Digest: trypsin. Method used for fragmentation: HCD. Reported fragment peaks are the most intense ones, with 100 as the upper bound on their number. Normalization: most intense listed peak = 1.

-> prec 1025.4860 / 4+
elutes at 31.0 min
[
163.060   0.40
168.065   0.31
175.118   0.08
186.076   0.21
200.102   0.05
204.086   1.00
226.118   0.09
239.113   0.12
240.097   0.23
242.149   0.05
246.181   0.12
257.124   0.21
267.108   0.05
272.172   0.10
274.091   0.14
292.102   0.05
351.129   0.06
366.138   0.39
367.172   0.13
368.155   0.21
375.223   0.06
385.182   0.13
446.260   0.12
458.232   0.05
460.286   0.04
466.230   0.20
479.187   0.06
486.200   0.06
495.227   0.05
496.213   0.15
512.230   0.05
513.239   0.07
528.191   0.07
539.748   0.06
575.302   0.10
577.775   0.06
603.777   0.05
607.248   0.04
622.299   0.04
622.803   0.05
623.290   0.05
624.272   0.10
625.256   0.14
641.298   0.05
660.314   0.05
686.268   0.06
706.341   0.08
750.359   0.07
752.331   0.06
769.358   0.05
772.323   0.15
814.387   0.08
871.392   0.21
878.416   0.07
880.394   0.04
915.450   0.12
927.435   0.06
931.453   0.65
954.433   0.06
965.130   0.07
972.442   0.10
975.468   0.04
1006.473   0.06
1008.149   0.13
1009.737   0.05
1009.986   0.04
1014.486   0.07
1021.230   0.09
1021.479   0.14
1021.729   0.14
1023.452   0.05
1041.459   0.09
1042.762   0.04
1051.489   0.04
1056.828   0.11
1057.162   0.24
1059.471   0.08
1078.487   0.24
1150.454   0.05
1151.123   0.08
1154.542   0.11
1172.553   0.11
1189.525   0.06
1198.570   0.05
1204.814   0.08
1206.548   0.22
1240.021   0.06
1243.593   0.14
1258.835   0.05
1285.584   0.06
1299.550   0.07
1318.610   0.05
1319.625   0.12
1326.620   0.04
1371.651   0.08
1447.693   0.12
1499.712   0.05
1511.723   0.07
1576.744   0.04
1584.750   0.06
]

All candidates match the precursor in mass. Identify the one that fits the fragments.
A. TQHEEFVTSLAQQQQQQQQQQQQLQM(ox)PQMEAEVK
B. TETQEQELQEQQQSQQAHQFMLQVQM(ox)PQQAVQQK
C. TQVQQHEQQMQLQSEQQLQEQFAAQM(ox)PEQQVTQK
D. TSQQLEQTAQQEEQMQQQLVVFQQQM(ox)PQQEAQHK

It is A, TQHEEFVTSLAQQQQQQQQQQQQLQM(ox)PQMEAEVK. Matched ions (b and y): 33 for A, 0 for B, 0 for C and 1 for D.

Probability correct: 0.99
Fragment matches:
246.181: y2+
375.223: y3+
446.260: y4+
575.302: y5+
706.341: y6+
931.453: y8+
466.230: y8++
1078.487: y9+
539.748: y9++
1206.548: y10+
603.777: y10++
1319.625: y11+
660.314: y11++
1447.693: y12+
367.172: b3+
496.213: b4+
625.256: b5+
772.323: b6+
871.392: b7+
972.442: b8+
1059.471: b9+
1172.553: b10+
1243.593: b11+
622.299: b11++
1371.651: b12+
1499.712: b13+
750.359: b13++
814.387: b14++
878.416: b15++
1006.473: b17++
1198.570: b20++
1326.620: b22++
1584.750: b26++
1014.486: y9-CH4SO+
1189.525: y10-NH3+
1511.723: y25-H2O++
479.187: b4-NH3+
240.097: b4-NH3++
607.248: b5-H2O+
954.433: b8-H2O+
1041.459: b9-H2O+
1154.542: b10-H2O+
577.775: b10-H2O++
1021.230: p-NH3++++
200.102: internal-AQ
226.118: internal-PQ
239.113: internal-HE-CO
242.149: internal-QL
257.124: internal-QQ
267.108: internal-HE
385.182: internal-QQQ
486.200: internal-PQME
513.239: internal-QQQQ
622.803: b11++ isotope
1021.479: p-NH3++++ isotope
1021.729: p-NH3++++ 2nd isotope